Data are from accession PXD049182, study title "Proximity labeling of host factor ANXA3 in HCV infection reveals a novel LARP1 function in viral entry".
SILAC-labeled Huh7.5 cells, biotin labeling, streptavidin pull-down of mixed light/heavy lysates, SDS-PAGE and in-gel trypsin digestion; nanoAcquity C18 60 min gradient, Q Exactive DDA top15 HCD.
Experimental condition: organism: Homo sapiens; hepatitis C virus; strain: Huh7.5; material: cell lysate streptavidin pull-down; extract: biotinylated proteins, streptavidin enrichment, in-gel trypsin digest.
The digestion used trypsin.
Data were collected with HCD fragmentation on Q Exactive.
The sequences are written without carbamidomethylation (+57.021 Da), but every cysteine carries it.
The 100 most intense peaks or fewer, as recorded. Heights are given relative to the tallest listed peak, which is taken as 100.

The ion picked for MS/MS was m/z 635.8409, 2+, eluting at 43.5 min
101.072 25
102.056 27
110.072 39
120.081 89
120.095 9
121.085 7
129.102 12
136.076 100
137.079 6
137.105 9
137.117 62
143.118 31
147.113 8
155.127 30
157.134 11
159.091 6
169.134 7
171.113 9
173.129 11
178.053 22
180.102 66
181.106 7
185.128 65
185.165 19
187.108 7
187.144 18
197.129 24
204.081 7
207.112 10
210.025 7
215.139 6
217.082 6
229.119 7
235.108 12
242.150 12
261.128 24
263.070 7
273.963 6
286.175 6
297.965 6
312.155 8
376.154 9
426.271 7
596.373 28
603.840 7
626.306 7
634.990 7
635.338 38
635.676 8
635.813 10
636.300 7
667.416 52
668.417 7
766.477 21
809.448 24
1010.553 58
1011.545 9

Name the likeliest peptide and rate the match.
LM(+15.99)DEVAGIVAAR(+10.01)
How sure: 99%

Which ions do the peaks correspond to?
- 185.13: y1 +R(+10.01)
- 426.27: y4 +VAA
- 596.37: y6 +GI
- 667.42: y7 +A
- 766.48: y8 +V
- 1010.55: y10 +DE
- 261.13: b2 +LM(+15.99)
- 376.15: b3 +D
- 197.13: b2-CH4SO
- 312.16: b3-CH4SO
- 603.84: prec-CH4SO 2+
- 242.15: internal-AGI
- 102.06: Imm-E
- 668.42: y7 13C

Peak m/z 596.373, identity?
Ion: y6. m/z: 596.373. Corresponds to the last 6 residues (GIVAAR), charge 1+.

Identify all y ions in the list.
y1, y4, y6, y7, y8 and y10.

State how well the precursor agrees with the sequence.
Theory gives m/z 635.8386; the error is then +3.6 ppm.